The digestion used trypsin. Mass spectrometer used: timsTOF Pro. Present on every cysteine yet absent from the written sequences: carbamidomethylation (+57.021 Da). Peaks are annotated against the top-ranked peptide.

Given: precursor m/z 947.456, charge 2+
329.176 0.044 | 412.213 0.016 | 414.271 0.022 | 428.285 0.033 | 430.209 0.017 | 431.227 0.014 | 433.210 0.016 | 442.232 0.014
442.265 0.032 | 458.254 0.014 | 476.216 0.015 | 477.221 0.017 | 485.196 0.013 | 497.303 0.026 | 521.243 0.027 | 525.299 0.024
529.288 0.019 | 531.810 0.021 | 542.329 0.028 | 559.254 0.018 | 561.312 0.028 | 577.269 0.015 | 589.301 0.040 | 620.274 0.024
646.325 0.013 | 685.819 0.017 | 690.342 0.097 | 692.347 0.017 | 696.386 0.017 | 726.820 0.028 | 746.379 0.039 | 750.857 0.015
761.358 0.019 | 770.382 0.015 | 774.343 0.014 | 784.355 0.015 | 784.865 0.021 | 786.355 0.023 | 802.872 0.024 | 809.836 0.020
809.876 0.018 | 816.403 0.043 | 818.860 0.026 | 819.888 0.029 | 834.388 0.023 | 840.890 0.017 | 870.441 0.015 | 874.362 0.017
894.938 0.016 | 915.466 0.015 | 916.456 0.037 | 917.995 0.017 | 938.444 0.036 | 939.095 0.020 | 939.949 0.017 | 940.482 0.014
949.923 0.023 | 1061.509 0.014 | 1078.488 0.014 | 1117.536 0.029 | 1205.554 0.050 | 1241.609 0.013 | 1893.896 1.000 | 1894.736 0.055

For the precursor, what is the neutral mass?
1892.897 Da, found by subtracting 1.00728 from the m/z and multiplying the difference by 2.

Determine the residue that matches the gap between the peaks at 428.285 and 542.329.
gap=114.044; residue=asparagine (N); residue mass=114.043

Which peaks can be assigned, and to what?
mz,ion
428.285,y4
542.329,y5 +N
746.379,y7 +GM(+15.99)
1117.536,y12
726.820,y15^2 +M(+15.99)TS
329.176,b4
442.265,b5 +I
589.301,b6 +M(+15.99)
690.342,b7 +T
834.388,b9 +SG
1205.554,b14
525.299,y5-17
1241.609,y14-64
809.876,y17-18^2
894.938,y19-18^2
816.403,b9-18
414.271,a5
938.444,precursor-18^2
1893.896,precursor
433.210,int. AIM(+15.99)T

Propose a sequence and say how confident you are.
1. SGIAIM(+15.99)TSGGDAAGM(+15.99)NPAIK | 99%

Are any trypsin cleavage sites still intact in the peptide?
Missed cleavages: none.

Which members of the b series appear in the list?
b4, b5, b6, b7, b9 and b14.